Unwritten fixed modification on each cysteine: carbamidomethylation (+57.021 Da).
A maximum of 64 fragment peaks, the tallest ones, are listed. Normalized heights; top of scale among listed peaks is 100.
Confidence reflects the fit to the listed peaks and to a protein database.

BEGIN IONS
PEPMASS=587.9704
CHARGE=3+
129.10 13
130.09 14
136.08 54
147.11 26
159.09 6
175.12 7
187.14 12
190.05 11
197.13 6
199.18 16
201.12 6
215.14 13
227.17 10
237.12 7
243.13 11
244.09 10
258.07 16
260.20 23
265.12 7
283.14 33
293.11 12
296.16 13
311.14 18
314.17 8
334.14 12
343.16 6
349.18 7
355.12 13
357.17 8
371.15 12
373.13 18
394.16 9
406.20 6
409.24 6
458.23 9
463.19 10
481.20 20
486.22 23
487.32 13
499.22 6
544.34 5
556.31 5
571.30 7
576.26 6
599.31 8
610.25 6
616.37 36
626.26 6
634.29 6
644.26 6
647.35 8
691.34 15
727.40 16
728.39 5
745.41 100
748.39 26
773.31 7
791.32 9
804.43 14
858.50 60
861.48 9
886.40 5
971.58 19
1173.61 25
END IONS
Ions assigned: 129.10 is y1-H2O | 130.09 is y1-NH3 | 136.08 is Imm-Y | 147.11 is y1 | 187.14 is y3++ | 199.18 is int(LL-CO) | 215.14 is int(EL-CO) | 227.17 is int(LL) | 237.12 is int(TY-CO) | 243.13 is int(EL) | 244.09 is int(EN) | 260.20 is y2 | 265.12 is int(TY) | 283.14 is a2 | 293.11 is int(YE) | 311.14 is b2 | 355.12 is int(EEN-H2O) | 373.13 is int(EEN) | 394.16 is int(TYE) | 406.20 is int(YEL) | 486.22 is int(LEEN) | 487.32 is y4 | 499.22 is b4 | 616.37 is y5 | 727.40 is y6-H2O | 728.39 is y6-NH3 | 745.41 is y6 | 773.31 is b6-H2O | 791.32 is b6 | 858.50 is y7 | 886.40 is b7-H2O | 971.58 is y8
Putative IDs:
- FYSTYELLEENIIK (0.99)
Formula: C83H124N16O26 | Theoretical neutral mass: 1760.8873 Da | Mass error: +1.2 ppm | Bonds covered: 10 of 13 | Measured neutral mass: 1760.889 Da | Order not fixed by the main ion series: F1-Y2, S3-T4, Y5-E6

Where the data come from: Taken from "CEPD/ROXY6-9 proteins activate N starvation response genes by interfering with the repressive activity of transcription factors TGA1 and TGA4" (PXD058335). The material is from Arabidopsis thaliana. Recorded for this sample: strain: Col-0; material: root; treatment: biotin 150 µM, 1 h; extract: streptavidin pull-down of biotinylated proteins. Digestion protease: trypsin. The measurements were made on Q Exactive HF. Processing: isotope clusters collapsed and converted to charge 1; other peaks left as measured.